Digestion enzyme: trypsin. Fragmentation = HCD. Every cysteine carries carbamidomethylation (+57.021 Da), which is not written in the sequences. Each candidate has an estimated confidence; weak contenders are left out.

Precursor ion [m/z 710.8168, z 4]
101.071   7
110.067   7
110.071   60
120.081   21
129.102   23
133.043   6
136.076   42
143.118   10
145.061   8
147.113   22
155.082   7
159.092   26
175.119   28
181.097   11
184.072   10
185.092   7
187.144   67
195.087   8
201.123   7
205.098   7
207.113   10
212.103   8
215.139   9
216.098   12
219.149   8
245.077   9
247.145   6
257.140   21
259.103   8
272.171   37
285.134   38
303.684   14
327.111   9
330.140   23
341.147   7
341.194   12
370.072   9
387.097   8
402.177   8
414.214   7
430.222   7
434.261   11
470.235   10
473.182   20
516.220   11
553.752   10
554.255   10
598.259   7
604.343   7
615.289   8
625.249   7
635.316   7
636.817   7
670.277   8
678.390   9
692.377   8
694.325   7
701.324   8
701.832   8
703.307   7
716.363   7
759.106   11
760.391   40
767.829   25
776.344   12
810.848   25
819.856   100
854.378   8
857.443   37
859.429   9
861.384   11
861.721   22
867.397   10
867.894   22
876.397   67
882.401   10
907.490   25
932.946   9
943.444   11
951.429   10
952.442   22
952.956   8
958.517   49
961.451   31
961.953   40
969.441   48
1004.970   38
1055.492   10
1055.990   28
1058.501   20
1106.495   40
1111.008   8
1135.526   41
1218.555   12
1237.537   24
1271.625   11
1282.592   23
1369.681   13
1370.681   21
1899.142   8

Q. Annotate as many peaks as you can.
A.
- Imm-Q, 101.071
- Imm-H, 110.071
- y1-H2O, 129.102
- Imm-C(cam), 133.043
- b2, 145.061
- y1, 147.113
- Imm-W, 159.092
- int PS, 185.092
- int GH, 195.087
- int LS, 201.123
- int NP, 212.103
- int SQ, 216.098
- b3, 259.103
- y3, 341.194
- int SQW, 402.177
- y4, 470.235
- int PSCQ, 473.182
- y10++, 553.752
- y10++ isotope, 554.255
- y6, 694.325
- y12-H2O++, 703.307
- y13-NH3++, 767.829
- y13++, 776.344
- y14-H2O++, 810.848
- y14++, 819.856
- y23+++, 861.384
- y23+++ isotope, 861.721
- y15-H2O++, 867.397
- y15-NH3++, 867.894
- y15++, 876.397
- y8, 882.401
- y16++, 932.946
- y9-H2O, 951.429
- y17-H2O++, 952.442
- y17++, 961.451
- y17++ isotope, 961.953
- y9, 969.441
- y18++, 1004.970
- y19++, 1055.492
- y10, 1106.495
- y20-NH3++, 1111.008
- y11, 1237.537

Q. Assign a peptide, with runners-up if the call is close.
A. GSNPSCQTSGLLSQWMHSTSSHEGHK (0.99)

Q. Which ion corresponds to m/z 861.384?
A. What appears at m/z 861.384 is y23+++, namely the last 23 residues (PSCQTSGLLSQWMHSTSSHEGHK), charge 3+.

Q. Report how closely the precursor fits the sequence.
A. Error in ppm: -0.7 (calculated m/z 710.8173).

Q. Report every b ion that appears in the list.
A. b2 and b3.